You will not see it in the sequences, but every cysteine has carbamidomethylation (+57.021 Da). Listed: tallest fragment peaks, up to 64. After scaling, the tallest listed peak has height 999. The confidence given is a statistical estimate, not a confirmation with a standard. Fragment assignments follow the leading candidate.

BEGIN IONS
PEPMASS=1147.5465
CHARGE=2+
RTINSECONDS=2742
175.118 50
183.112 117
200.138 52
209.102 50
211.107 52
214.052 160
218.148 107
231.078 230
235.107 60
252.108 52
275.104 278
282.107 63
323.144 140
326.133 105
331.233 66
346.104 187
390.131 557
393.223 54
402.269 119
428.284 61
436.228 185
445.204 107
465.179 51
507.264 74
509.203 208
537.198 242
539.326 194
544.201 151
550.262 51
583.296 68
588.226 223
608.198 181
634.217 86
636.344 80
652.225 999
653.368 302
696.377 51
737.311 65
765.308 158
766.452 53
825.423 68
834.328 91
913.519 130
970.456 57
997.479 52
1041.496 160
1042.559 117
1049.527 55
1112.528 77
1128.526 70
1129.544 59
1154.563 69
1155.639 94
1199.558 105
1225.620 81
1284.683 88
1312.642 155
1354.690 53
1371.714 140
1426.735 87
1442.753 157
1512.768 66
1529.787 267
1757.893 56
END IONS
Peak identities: 200.14 is y2-H2O; 209.10 is int(HA); 211.11 is b2-CH4SO; 218.15 is y2; 252.11 is int(NH); 275.10 is b2; 323.14 is int(NHA); 326.13 is b3-CH4SO; 331.23 is y3; 390.13 is b3; 393.22 is int(HAIA); 402.27 is y4; 436.23 is int(INHA); 509.20 is a4; 537.20 is b4; 539.33 is y5; 588.23 is b5-CH4SO; 634.22 is b5-H2O; 636.34 is y6-NH3; 652.23 is b5; 653.37 is y6; 737.31 is a6; 765.31 is b6; 766.45 is y7; 834.33 is b7-H2O; 913.52 is y8; 1042.56 is y9; 1155.64 is y10; 1284.68 is y11; 1354.69 is y12-NH3; 1371.71 is y12; 1442.75 is y13; 1512.77 is y14-NH3; 1529.79 is y14; 1757.89 is y16
Candidate sequences:
1) [Delta:H(2)C(2)]-TM[Oxidation]DFDLSASELEFINHAIAK | very likely, 90%
Share of listed intensity explained: 67%; Backbone bonds with an ion: 17 of 19; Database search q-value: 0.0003; Residues the ladder does not order: T1-M2, A19-K20

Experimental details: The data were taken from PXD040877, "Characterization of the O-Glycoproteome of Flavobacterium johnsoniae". In terms of species, the sample is from Flavobacterium johnsoniae UW101. Sample details: strain: UW101; material: soluble fraction; extract: SDS-PAGE gel bands, trypsin digest. Protein cleavage by trypsin. Spectra were acquired on Orbitrap Fusion Lumos.